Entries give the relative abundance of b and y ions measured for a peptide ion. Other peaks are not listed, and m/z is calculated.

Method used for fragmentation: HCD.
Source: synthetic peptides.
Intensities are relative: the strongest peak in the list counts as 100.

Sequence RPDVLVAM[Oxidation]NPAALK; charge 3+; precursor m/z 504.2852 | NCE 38
147.113 19 y(1)
250.166 5 y(5)^2+
254.161 6 b(2)
260.197 12 y(2)
291.174 2 b(5)^2+
331.234 13 y(3)
340.708 4 b(6)^2+
369.188 59 b(3)
376.227 3 b(7)^2+
380.705 1 y(7)^2+
402.271 8 y(4)
449.744 1 b(8)^2+
468.257 85 b(4)
499.324 45 y(5)
522.299 1 y(10)^2+
581.341 100 b(5)
613.367 17 y(6)
680.409 40 b(6)
751.446 22 b(7)
760.402 7 y(7)
831.439 8 y(8)
898.482 3 b(8)
930.508 2 y(9)
1012.524 3 b(9)

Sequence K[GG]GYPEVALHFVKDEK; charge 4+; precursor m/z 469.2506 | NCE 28
147.113 9 y(1)
276.155 35 y(2)
300.167 36 b(2)
345.166 3 b(5)^2+
362.870 4 y(9)^3+
383.211 3 y(6)^2+
391.182 5 y(3)
395.892 4 y(10)^3+
451.740 24 y(7)^2+
463.230 81 b(3)
471.258 100 y(12)^3+
508.282 19 y(8)^2+
519.277 6 y(4)
525.612 3 y(13)^3+
533.616 2 b(13)^3+
543.801 63 y(9)^2+
555.291 2 b(9)^2+
560.283 14 b(4)
593.335 62 y(10)^2+
618.346 10 y(5)
657.856 31 y(11)^2+
689.325 38 b(5)
706.383 73 y(12)^2+
765.414 21 y(6)
788.394 4 b(6)
816.425 3 y(14)^2+
902.473 12 y(7)
1015.557 3 y(8)
1086.594 3 y(9)

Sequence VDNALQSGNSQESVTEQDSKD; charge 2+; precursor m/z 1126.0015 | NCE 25
215.103 2 b(2)
262.140 11 y(2)
329.146 15 b(3)
349.172 24 y(3)
400.183 41 b(4)
464.199 33 y(4)
513.267 33 b(5)
592.257 39 y(5)
641.325 29 b(6)
721.300 34 y(6)
728.357 12 b(7)
762.326 1 y(14)^2+
785.379 4 b(8)
822.348 100 y(7)
869.872 12 y(16)^2+
899.422 11 b(9)
921.416 17 y(8)
926.414 15 y(17)^2+
961.932 3 y(18)^2+
986.454 8 b(10)
1008.448 41 y(9)
1018.954 6 y(19)^2+
1059.483 1 b(20)^2+
1114.512 6 b(11)
1137.491 20 y(10)
1243.555 12 b(12)
1265.549 9 y(11)
1330.587 4 b(13)
1352.581 18 y(12)
1429.655 7 b(14)
1466.624 8 y(13)
1523.646 22 y(14)
1530.703 3 b(15)
1610.678 39 y(15)
1659.746 2 b(16)
1738.736 15 y(16)
1851.820 4 y(17)

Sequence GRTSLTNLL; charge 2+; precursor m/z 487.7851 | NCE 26
132.102 14 y(1)
245.186 11 y(2)
308.674 2 b(6)^2+
365.696 9 b(7)^2+
402.210 2 b(4)
422.238 14 b(8)^2+
515.294 15 b(5)
616.341 13 b(6)
730.384 100 b(7)
843.468 28 b(8)

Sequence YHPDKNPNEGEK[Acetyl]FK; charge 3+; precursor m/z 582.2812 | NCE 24
301.130 40 b(2)
495.748 3 y(8)^2+
616.817 2 y(10)^2+
650.351 2 y(5)
674.331 2 y(11)^2+
722.857 100 y(12)^2+
779.393 1 y(6)
990.489 4 y(8)
1104.532 2 y(9)

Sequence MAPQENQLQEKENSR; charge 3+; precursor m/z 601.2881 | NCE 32
203.085 18 b(2)
262.151 7 y(2)
317.169 5 y(5)^2+
376.194 7 y(3)
502.262 5 y(8)^2+
505.237 14 y(4)
566.291 2 y(9)^2+
623.313 14 y(10)^2+
633.331 14 y(5)
687.834 50 y(11)^2+
751.863 41 y(12)^2+
762.374 18 y(6)
800.390 100 y(13)^2+
835.908 11 y(14)^2+
890.433 18 y(7)
1003.517 7 y(8)
1131.575 5 y(9)
1245.618 5 y(10)
1374.661 5 y(11)

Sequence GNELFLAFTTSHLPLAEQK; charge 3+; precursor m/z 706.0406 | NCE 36
147.113 17 y(1)
172.072 66 b(2)
275.171 15 y(2)
301.114 51 b(3)
404.214 7 y(3)
414.198 5 b(4)
468.269 2 y(8)^2+
475.251 15 y(4)
511.785 2 y(9)^2+
561.267 2 b(5)
562.309 7 y(10)^2+
588.335 2 y(5)
612.833 10 y(11)^2+
685.388 100 y(6)
686.367 31 y(12)^2+
721.886 22 y(13)^2+
778.428 10 y(14)^2+
798.472 26 y(7)
851.962 5 y(15)^2+
908.504 1 y(16)^2+
935.531 14 y(8)
1022.563 16 y(9)
1123.611 13 y(10)
1224.658 14 y(11)
1371.727 9 y(12)
1442.764 7 y(13)

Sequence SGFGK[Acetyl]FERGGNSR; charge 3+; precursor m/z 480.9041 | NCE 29
145.061 5 b(2)
292.129 1 b(3)
323.673 4 y(6)^2+
388.194 3 y(7)^2+
433.215 7 y(4)
461.728 14 y(8)^2+
490.237 2 y(5)
546.781 13 y(9)^2+
575.292 100 y(10)^2+
648.826 37 y(11)^2+
677.337 20 y(12)^2+

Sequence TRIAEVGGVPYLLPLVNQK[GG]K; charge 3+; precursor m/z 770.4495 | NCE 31
147.113 2 y(1)
389.251 4 y(2)
392.719 2 b(8)^2+
442.253 6 b(9)^2+
470.782 39 y(7)^2+
490.780 10 b(10)^2+
517.309 2 y(3)
527.324 6 y(8)^2+
571.320 3 b(5)
572.311 5 b(11)^2+
628.854 6 b(12)^2+
631.352 13 y(4)
670.388 1 b(6)
685.396 1 b(13)^2+
713.924 7 y(11)^2+
730.421 13 y(5)
784.431 16 b(8)
843.505 7 y(6)
883.500 59 b(9)
940.557 100 y(7)
1053.641 14 y(8)
1143.616 19 b(11)
1166.726 5 y(9)
1256.700 15 b(12)
1329.789 2 y(10)
1369.784 11 b(13)
1426.842 4 y(11)

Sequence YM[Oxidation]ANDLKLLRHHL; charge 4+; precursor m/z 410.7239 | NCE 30
132.102 8 y(1)
136.078 100 y(3)^3+
269.161 14 y(2)
311.106 9 b(2)
338.206 8 y(5)^2+
343.894 25 y(8)^3+
382.143 2 b(3)
382.237 9 y(9)^3+
394.748 22 y(6)^2+
406.220 3 y(3)
420.251 3 y(10)^3+
443.930 9 y(11)^3+
458.796 29 y(7)^2+
492.942 5 y(12)^3+
515.338 9 y(8)^2+
562.321 6 y(4)
572.851 9 y(9)^2+
611.213 5 b(5)
629.873 18 y(10)^2+
665.391 5 y(11)^2+
675.405 9 y(5)
788.489 9 y(6)
916.584 3 y(7)

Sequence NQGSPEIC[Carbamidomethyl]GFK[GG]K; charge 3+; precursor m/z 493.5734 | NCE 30
147.113 14 y(1)
243.109 31 b(2)
268.663 4 y(3)^2+
297.174 1 y(4)^2+
300.130 8 b(3)
377.189 24 y(5)^2+
387.162 35 b(4)
389.251 29 y(2)
433.731 5 y(6)^2+
484.215 7 b(5)
536.319 30 y(3)
546.779 68 y(8)^2+
590.295 7 y(9)^2+
593.341 92 y(4)
613.258 48 b(6)
618.806 3 y(10)^2+
682.835 2 y(11)^2+
726.342 7 b(7)
753.371 100 y(5)
866.455 25 y(6)
995.498 7 y(7)
1092.551 4 y(8)

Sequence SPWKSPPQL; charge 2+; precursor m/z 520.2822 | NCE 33
132.102 35 y(1)
185.092 74 b(2)
260.160 11 y(2)
342.179 57 b(6)^2+
357.213 35 y(3)
371.171 25 b(3)
390.706 22 b(7)^2+
454.266 100 y(4)
454.735 11 b(8)^2+
476.766 43 y(8)^2+
499.266 27 b(4)
541.298 30 y(5)
586.298 38 b(5)
669.393 30 y(6)
683.351 42 b(6)
780.404 5 b(7)
855.472 41 y(7)
908.462 16 b(8)
952.525 3 y(8)

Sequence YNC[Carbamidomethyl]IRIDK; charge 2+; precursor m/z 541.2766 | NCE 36
147.113 23 y(1)
262.140 15 y(2)
278.114 31 b(2)
354.168 1 b(5)^2+
375.224 5 y(3)
402.723 15 y(6)^2+
438.144 12 b(3)
459.745 22 y(7)^2+
531.325 28 y(4)
644.409 37 y(5)
707.329 15 b(5)
804.440 100 y(6)
918.483 93 y(7)
935.440 21 b(7)

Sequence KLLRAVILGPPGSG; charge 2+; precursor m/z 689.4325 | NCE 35
163.071 4 y(2)
220.093 2 y(3)
242.186 4 b(2)
317.146 46 y(4)
397.784 8 b(7)^2+
414.198 100 y(5)
454.326 1 b(8)^2+
471.220 21 y(6)
482.837 8 b(9)^2+
511.371 6 b(4)
531.363 13 b(10)^2+
579.890 2 b(11)^2+
582.409 5 b(5)
584.304 4 y(7)
608.400 3 b(12)^2+
651.916 1 b(13)^2+
681.477 20 b(6)
794.561 31 b(7)
907.645 33 b(8)
964.667 92 b(9)
1023.595 2 y(11)
1061.719 5 b(10)
1136.679 4 y(12)
1249.763 3 y(13)